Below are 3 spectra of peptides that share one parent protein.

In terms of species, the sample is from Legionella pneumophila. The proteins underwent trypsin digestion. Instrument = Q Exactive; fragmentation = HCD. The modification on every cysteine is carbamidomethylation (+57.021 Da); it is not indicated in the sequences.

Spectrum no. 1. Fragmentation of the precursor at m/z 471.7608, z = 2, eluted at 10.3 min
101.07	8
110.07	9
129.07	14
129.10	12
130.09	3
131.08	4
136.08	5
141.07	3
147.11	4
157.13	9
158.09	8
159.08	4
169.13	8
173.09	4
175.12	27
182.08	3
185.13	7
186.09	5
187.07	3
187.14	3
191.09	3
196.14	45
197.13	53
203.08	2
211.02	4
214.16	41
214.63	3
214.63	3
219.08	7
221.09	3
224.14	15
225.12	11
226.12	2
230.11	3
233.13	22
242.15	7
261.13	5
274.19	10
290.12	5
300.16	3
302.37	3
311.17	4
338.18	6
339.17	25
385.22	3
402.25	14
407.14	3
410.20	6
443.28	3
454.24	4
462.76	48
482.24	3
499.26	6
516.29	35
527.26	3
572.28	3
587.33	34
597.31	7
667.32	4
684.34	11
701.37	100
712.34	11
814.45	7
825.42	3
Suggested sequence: QINANQVR
Probability: 99%
Fragment matches:
- 175.12: y1
- 274.19: y2
- 402.25: y3
- 516.29: y4
- 587.33: y5
- 701.37: y6
- 814.45: y7
- 242.15: b2
- 158.09: y1-NH3
- 385.22: y3-NH3
- 499.26: y4-NH3
- 684.34: y6-NH3
- 224.14: b2-H2O
- 225.12: b2-NH3
- 338.18: b3-H2O
- 339.17: b3-NH3
- 410.20: b4-NH3
- 101.07: a1
- 214.16: a2
- 462.76: parent-H2O(2+)
- 186.09: internal NA

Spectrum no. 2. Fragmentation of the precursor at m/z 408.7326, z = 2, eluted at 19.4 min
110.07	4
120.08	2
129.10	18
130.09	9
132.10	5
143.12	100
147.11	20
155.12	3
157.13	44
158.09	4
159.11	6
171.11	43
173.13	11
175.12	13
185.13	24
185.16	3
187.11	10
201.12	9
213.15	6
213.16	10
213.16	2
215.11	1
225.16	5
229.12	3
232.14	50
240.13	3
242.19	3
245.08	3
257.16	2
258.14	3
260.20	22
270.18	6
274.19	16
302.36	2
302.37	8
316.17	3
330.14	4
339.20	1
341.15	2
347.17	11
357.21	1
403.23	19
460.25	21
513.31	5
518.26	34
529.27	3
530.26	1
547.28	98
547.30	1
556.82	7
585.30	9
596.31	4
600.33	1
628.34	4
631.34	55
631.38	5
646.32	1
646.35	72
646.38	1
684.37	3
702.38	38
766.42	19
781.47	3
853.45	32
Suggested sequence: GIVSIDGR
Probability: 99%
Fragment matches:
- 175.12: y1
- 232.14: y2
- 347.17: y3
- 460.25: y4
- 547.28: y5
- 646.35: y6
- 171.11: b2
- 270.18: b3
- 357.21: b4
- 158.09: y1-NH3
- 215.11: y2-NH3
- 330.14: y3-NH3
- 529.27: y5-H2O
- 530.26: y5-NH3
- 628.34: y6-H2O
- 339.20: b4-H2O
- 143.12: a2
- 242.19: a3
- 159.11: internal VS-CO
- 173.13: internal SI-CO
- 185.16: internal IV-CO
- 187.11: internal VS
- 201.12: internal SI
- 213.16: internal IV
- 229.12: internal ID

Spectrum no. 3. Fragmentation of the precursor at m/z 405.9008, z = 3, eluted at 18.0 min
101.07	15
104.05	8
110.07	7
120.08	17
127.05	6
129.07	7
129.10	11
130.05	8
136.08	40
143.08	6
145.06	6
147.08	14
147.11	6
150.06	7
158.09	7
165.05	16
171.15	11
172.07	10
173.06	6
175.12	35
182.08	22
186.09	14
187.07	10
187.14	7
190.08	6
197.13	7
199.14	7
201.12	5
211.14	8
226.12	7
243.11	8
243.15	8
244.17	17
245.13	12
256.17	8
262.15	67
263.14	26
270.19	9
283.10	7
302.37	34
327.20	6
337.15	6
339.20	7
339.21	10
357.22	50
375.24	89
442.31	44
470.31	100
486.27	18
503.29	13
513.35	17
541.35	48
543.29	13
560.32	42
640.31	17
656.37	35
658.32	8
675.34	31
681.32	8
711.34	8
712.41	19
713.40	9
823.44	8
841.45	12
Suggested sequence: RLSLADGQISR
Probability: 99%
Fragment matches:
- 175.12: y1
- 262.15: y2
- 375.24: y3
- 503.29: y4
- 560.32: y5
- 675.34: y6
- 270.19: b2
- 357.22: b3
- 470.31: b4
- 541.35: b5
- 656.37: b6
- 713.40: b7
- 841.45: b8
- 158.09: y1-NH3
- 245.13: y2-NH3
- 486.27: y4-NH3
- 243.15: y4-H2O(2+)
- 543.29: y5-NH3
- 658.32: y6-NH3
- 339.21: b3-H2O
- 823.44: b8-H2O
- 442.31: a4
- 513.35: a5
- 145.06: internal DG-CO
- 173.06: internal DG
- 186.09: internal GQ
- 187.07: internal AD
- 201.12: internal LS
- 101.07: Q immonium

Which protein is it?
Tol-Pal system protein TolB (tolB, Q5ZV69).

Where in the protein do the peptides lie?
QINANQVR (122-129), RLSLADGQISR (304-314), GIVSIDGR (390-397).

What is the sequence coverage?
27 out of 419 residues (6%).